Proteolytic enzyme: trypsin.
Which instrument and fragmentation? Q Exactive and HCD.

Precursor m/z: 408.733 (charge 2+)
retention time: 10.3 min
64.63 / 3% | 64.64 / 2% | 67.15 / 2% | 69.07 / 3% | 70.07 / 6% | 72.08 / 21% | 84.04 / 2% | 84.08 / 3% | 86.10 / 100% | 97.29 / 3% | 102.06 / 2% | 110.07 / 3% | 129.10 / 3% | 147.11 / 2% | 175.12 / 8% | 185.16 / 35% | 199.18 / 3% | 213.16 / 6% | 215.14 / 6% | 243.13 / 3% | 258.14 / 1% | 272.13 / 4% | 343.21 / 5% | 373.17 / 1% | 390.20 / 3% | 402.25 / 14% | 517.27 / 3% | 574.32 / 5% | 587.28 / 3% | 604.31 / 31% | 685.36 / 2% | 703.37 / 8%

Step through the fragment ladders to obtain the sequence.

A precursor at m/z 408.733 with charge 2+ means a neutral mass of 815.451 Da.

y series (read from the C-terminus; start 19.018, water plus a proton):
y1 175.12: +156.10 = R
y3 402.25: +227.13 = perhaps A + R, or L/I + N, or Q + V (order unknown)
y4 517.27: +115.02 = D
y5 604.31: +87.04 = S
y6 703.37: +99.06 = V
MH+ minus the last y ion: 113.09 = L/I

Partial sequence: LVSD[227.13]R. Any L could be I.

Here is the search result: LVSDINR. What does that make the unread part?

- IN: calculated 227.127, observed 227.13
The whole peptide comes to 815.450 Da, against 815.451 measured.

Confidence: 99%
Assignments: L/I immonium 86.10 | a2 185.16 | y5 604.31 | V immonium 72.08 | y3 402.25 | y1 175.12 | y6 703.37 | b2 213.16 | y2-NH3 272.13 | y5-NH3 587.28 | y4 517.27 | y6-H2O 685.36